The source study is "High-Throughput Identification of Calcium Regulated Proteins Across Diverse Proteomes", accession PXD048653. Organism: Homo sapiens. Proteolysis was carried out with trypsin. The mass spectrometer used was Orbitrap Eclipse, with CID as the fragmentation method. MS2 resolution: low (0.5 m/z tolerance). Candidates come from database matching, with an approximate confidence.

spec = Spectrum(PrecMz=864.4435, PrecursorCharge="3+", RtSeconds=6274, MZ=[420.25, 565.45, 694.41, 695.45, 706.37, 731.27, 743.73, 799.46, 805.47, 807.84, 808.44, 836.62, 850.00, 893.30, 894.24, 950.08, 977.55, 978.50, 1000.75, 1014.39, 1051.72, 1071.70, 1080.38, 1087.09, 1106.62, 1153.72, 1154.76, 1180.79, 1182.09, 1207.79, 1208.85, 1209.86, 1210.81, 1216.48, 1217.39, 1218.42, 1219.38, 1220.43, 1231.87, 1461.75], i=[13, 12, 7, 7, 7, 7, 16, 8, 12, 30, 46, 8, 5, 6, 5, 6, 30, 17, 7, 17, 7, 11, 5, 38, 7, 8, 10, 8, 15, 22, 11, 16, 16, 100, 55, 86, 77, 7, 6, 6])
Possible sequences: none found
Measured neutral mass: 2590.309 Da